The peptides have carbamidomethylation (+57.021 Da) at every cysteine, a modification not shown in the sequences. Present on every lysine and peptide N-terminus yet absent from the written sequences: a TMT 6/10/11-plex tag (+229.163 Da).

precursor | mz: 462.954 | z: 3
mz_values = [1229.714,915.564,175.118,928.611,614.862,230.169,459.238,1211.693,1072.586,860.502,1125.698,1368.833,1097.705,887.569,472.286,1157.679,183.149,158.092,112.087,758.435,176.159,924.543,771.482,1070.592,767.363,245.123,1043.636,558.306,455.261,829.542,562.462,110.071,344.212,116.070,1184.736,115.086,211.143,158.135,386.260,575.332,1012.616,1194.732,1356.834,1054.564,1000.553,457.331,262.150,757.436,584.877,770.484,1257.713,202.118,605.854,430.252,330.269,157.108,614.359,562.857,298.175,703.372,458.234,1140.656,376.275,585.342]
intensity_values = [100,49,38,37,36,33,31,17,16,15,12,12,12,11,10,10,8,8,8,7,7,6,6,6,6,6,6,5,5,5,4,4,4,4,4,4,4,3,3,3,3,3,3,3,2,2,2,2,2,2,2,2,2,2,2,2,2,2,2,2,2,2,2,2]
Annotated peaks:
m/z 175.118: y1 +R
m/z 262.150: y2 +S
m/z 472.286: y4 +PI
m/z 829.542: y5 +K
m/z 928.611: y6 +V
m/z 1043.636: y7 +D
m/z 344.212: b1 +N
m/z 459.238: b2 +D
m/z 558.306: b3 +V
m/z 915.564: b4 +K
m/z 1012.616: b5 +P
m/z 1125.698: b6 +I
m/z 157.108: y1-H2O
m/z 158.092: y1-NH3
m/z 245.123: y2-NH3
m/z 455.261: y4-NH3
m/z 887.569: a4
m/z 1097.705: a6
m/z 298.175: int. PIS
m/z 112.087: R-NH3 immonium
m/z 230.169: tag ion
Best hit: NDVKPISR
ID confidence: 99%
PTMs: only the fixed ones; Elemental formula: C55[13C]8H109N15[15N]2O17; Calculated mass: 1385.8396 Da; Matched intensity: 47%; Bond coverage: 7 of 7; Species: Nematostella vectensis; Measured neutral mass: 1385.840 Da; Residues the ladder does not order: none

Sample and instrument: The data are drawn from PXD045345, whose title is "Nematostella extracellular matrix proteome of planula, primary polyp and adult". The analysed material came from Nematostella vectensis. Conditions of this sample: material: decellularized mesoglea (extracellular matrix). Peptides were generated by digestion with trypsin. Instrument for these spectra: Q Exactive.